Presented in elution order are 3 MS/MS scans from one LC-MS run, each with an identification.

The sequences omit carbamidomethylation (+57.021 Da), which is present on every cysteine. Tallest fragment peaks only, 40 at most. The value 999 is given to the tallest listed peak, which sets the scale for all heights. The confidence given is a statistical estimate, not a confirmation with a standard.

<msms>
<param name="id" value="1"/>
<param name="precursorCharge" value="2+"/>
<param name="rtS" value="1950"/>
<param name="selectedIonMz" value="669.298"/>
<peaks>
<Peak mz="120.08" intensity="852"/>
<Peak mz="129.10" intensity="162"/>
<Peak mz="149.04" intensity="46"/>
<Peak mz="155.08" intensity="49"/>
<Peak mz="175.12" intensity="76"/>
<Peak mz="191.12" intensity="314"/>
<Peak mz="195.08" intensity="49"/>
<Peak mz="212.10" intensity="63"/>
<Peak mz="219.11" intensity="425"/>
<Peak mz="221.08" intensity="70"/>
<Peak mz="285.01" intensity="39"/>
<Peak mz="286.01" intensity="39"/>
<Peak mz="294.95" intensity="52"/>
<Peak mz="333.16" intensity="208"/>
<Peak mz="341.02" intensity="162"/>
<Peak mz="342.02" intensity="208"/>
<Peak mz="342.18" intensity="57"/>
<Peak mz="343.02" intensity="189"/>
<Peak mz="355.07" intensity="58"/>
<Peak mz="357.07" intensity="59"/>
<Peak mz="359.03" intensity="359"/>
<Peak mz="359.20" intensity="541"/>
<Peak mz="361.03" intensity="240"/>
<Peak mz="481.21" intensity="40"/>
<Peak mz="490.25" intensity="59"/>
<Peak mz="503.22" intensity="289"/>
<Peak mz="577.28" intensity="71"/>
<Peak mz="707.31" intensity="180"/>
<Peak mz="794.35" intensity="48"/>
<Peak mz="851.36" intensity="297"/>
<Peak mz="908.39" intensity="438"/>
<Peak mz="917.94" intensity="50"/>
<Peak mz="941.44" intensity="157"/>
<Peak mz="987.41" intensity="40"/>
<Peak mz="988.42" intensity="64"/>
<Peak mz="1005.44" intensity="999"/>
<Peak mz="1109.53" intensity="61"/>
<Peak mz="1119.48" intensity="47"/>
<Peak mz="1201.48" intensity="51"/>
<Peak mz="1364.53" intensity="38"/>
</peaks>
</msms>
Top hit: FANPGGSNSM[+15.9949]PSR (99%)
Fragment annotation: 1005.44 [y10]; 120.08 [imm(F)]; 359.20 [y3]; 908.39 [y9]; 219.11 [b2]; 191.12 [a2]; 851.36 [y8]; 503.22 [y10++]; 333.16 [b3]; 707.31 [y6]; 941.44 [y10-CH4SO]; 175.12 [y1]; 988.42 [y10-NH3]; 212.10 [int. NP]; 342.18 [y3-NH3]; 155.08 [int. PG]; 794.35 [y7]; 1119.48 [y11]

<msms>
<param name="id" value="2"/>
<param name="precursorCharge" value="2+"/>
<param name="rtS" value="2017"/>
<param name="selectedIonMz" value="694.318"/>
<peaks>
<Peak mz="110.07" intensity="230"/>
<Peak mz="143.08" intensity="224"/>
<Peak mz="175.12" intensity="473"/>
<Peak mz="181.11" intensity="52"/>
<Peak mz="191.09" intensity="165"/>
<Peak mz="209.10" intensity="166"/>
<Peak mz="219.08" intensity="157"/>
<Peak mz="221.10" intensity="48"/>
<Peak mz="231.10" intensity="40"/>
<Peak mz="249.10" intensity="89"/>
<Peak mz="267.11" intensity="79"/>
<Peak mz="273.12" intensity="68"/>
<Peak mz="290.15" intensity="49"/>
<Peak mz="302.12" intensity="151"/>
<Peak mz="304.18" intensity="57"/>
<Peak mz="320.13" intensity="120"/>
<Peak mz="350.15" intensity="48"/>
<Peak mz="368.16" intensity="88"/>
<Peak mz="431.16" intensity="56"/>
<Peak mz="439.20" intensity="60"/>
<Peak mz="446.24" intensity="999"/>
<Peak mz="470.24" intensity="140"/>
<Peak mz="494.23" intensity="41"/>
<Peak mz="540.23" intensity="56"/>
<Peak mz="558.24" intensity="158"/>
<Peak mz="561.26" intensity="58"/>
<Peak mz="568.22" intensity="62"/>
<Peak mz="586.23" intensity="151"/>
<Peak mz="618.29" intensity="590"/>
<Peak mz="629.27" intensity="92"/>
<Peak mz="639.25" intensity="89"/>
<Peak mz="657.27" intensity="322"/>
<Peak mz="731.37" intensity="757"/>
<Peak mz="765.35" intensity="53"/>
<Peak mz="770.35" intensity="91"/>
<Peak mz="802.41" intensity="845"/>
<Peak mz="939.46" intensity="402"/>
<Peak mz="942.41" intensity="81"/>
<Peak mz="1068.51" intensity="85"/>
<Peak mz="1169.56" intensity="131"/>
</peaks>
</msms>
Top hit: SMTEHALGDGVDR (99%)
Fragment annotation: 446.24 [y4]; 802.41 [y8]; 731.37 [y7]; 618.29 [y6]; 175.12 [y1]; 939.46 [y9]; 657.27 [b6]; 110.07 [imm(H)]; 209.10 [int. HA]; 191.09 [a2]; 558.24 [a5]; 219.08 [b2]; 586.23 [b5]; 302.12 [b3-H2O]; 470.24 [y9++]; 1169.56 [y11]; 320.13 [b3]; 629.27 [a6]; 770.35 [b7]; 639.25 [b6-H2O]; 249.10 [int. EH-H2O]; 368.16 [int. TEH]; 1068.51 [y10]; 942.41 [b9]; 267.11 [int. EH]; 273.12 [y2-NH3]; 568.22 [b5-H2O]; 439.20 [int. TEHA]; 561.26 [y5]; 431.16 [b4-H2O]; 181.11 [int. HA-CO]; 290.15 [y2]; 350.15 [int. TEH-H2O]; 231.10 [int. TE]

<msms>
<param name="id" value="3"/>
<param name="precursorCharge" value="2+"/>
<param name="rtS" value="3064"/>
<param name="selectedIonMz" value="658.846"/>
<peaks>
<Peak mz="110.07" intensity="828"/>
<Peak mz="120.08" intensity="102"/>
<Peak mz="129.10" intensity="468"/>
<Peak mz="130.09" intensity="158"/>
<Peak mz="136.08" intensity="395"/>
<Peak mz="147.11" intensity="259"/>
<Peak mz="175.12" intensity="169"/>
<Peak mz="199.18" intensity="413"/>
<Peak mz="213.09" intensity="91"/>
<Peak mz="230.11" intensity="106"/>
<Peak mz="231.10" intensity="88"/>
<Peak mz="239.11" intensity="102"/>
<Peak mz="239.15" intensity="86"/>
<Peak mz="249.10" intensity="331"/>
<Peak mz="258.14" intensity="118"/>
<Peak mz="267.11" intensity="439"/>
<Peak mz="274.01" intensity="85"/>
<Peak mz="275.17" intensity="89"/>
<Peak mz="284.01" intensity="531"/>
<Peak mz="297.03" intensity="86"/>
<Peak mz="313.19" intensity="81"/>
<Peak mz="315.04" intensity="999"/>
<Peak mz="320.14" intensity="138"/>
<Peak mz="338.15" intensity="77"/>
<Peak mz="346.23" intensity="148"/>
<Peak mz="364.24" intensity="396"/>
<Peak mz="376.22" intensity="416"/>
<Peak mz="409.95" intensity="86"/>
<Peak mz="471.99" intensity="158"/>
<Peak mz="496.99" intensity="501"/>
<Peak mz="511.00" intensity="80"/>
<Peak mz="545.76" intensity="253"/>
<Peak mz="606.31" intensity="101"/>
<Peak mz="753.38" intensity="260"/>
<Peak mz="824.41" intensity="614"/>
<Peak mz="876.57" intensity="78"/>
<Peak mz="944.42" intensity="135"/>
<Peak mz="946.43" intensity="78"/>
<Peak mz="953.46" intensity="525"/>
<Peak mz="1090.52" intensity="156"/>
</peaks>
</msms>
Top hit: LIHEAFTETQK (99%)
Fragment annotation: 110.07 [imm(H)]; 824.41 [y7]; 953.46 [y8]; 129.10 [y1-H2O]; 267.11 [int. HE]; 376.22 [y3]; 199.18 [a2]; 364.24 [b3]; 249.10 [int. HE-H2O]; 753.38 [y6]; 147.11 [y1]; 545.76 [y9++]; 130.09 [y1-NH3]; 1090.52 [y9]; 346.23 [b3-H2O]; 320.14 [int. HEA-H2O]; 258.14 [y2-NH3]; 230.11 [int. TQ]; 239.11 [int. HE-CO]; 120.08 [imm(F)]; 606.31 [y5]; 213.09 [int. TE-H2O]; 275.17 [y2]; 231.10 [int. TE]; 338.15 [int. HEA]

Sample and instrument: Taxonomy: Homo sapiens. The peptide ions were fragmented by HCD.